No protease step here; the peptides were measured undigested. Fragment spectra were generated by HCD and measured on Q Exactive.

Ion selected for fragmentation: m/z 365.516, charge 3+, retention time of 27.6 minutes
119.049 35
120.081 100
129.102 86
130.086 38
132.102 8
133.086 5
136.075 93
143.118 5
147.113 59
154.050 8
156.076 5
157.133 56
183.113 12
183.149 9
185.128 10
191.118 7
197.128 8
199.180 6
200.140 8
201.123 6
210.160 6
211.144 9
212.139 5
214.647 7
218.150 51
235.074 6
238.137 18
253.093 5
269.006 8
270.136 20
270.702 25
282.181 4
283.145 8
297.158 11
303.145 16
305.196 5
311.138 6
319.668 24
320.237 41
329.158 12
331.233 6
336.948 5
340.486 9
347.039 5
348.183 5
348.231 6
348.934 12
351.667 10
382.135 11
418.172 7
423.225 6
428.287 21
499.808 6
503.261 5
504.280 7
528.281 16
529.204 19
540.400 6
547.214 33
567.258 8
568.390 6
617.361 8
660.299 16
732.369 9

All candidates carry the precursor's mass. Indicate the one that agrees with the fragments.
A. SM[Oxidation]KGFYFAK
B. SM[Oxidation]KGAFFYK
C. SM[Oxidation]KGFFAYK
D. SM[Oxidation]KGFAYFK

A

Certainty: near certain, 99%
Assignments:
imm F 120.081
y1-H2O 129.102
y1-NH3 130.086
imm Y 136.075
y1 147.113
y3++ 183.113
y2-H2O 200.140
y2-NH3 201.123
y2 218.150
b2 235.074
b5-CH4SO 503.261
y4 528.281
b5 567.258
y6 732.369